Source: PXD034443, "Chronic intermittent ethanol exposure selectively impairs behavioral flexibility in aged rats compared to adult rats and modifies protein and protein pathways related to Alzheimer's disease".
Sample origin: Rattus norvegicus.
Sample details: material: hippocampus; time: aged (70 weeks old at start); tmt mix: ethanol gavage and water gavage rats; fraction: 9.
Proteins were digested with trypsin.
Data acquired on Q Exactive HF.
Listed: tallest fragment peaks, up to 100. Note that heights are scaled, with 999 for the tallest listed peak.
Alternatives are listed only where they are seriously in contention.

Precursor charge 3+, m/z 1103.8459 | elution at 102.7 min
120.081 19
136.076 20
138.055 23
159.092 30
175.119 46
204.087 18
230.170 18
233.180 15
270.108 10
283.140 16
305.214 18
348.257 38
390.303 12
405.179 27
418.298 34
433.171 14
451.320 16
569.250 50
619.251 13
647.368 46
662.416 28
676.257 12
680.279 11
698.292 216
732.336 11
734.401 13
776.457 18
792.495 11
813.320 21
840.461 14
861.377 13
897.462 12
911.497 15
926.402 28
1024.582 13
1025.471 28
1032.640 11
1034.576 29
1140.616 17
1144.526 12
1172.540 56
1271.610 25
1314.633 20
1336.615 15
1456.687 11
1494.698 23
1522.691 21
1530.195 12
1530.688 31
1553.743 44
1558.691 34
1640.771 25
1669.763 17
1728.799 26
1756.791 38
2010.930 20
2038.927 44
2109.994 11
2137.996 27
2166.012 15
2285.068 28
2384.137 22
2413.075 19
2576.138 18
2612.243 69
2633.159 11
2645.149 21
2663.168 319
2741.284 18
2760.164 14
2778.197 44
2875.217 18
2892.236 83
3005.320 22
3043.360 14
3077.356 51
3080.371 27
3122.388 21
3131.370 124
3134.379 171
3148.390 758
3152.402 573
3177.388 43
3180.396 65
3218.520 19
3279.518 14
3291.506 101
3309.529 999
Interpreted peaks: no assignments
Sequence: unassigned